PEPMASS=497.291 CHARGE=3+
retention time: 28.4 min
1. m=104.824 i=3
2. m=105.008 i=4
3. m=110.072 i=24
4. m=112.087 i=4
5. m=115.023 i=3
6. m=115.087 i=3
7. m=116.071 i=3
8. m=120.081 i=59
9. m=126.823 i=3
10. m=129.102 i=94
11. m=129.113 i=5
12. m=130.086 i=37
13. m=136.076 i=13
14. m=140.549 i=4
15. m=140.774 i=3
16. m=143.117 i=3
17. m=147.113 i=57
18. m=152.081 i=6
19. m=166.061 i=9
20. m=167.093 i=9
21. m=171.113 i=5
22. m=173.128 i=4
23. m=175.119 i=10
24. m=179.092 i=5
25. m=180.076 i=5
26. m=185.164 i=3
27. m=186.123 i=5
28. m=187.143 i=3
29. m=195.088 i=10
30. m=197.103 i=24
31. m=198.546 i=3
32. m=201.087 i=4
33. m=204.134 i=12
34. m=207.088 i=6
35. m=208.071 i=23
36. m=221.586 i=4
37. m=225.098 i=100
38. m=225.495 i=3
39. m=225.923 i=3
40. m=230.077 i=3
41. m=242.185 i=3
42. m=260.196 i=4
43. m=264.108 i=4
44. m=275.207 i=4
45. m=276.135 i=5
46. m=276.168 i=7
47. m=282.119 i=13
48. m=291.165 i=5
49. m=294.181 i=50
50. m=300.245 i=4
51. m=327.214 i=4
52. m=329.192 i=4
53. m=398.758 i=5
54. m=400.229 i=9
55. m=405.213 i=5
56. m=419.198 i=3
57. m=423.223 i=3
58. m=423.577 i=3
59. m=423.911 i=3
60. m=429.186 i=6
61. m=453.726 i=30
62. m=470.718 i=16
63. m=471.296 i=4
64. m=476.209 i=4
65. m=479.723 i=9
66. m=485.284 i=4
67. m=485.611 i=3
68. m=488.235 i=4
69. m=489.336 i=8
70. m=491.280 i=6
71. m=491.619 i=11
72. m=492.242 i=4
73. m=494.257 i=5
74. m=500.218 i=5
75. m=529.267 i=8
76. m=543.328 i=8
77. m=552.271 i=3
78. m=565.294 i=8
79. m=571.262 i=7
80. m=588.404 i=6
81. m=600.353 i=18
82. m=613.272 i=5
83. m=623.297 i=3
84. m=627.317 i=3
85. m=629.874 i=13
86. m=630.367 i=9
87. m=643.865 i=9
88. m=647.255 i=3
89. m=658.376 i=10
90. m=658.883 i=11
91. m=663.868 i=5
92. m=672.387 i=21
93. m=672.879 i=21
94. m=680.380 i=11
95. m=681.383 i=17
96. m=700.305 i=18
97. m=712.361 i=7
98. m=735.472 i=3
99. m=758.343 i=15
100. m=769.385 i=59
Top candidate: IGRLVTRAAFNSGK 99%
Share of listed intensity explained: 35%
Bond coverage: 8 of 13
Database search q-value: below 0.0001
Source protein: Glyceraldehyde-3-phosphate dehydrogenase (GAPDH, P04406)
Protein's organism: Homo sapiens
Observed mass: 1488.851 Da
Stretches of unproven order: I1-G2, L4-R7
Fragment annotation:
y1 147.113
y2 204.134
y3 291.165
y4 405.213
y5 552.271
b2 171.113
b3 327.214
b7^2 398.758
b10^2 543.328
b11^2 600.353
b12^2 643.865
b13^2 672.387
y1-18 129.102
y1-17 130.086
y2-18 186.123
y13-17^2 680.380
b13-17^2 663.868
a2 143.117
precursor-18^3 491.280
precursor-17^3 491.619
internal TRA 329.192
internal TRAA 400.229
imm R-17 112.087
imm F 120.081
imm R 129.113
Likely also present: SHGFAAEFK (2+, m/z 497.24): b2 225.098, b3 282.119, y2 294.181, y3 423.223, b4 429.186, y4 494.257, y5 565.294, b6 571.262, b7 700.305, y6 712.361, y7 769.385

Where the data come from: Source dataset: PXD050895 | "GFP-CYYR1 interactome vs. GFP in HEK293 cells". The material is from Homo sapiens. Sample conditions: strain: HEK293; material: cell lysate; extract: GFP-Trap affinity pull-down. The peptides result from digestion with trypsin. Fragment spectra were generated by HCD and measured on Q Exactive HF-X.